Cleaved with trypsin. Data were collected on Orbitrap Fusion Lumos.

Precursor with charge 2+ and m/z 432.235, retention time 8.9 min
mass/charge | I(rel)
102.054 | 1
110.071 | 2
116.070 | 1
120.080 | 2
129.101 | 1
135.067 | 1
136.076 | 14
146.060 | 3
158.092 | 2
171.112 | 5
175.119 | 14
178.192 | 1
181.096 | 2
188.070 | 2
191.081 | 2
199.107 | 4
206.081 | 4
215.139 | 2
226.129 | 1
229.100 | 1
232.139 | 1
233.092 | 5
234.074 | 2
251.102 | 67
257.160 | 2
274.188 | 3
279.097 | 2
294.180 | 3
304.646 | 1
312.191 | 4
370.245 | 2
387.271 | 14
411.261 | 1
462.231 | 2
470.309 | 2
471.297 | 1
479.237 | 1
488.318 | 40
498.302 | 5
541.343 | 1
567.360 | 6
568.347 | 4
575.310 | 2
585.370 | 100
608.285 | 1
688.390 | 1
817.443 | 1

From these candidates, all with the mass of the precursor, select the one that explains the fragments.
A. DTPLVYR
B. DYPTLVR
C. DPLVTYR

B, sequence DYPTLVR. Matched b and y ions per candidate: 1 for A, 6 for B and 1 for C.

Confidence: 0.99
Peak identities:
136.076,imm Y
158.092,y1-NH3
171.112,int. PT-CO
175.119,y1
181.096,int. PT-H2O
199.107,int. PT
215.139,int. TL
251.102,a2
257.160,y2-NH3
274.188,y2
279.097,b2
294.180,int. PTL-H2O
312.191,int. PTL
370.245,y3-NH3
387.271,y3
411.261,int. PTLV
470.309,y4-H2O
488.318,y4
567.360,y5-H2O
568.347,y5-NH3
585.370,y5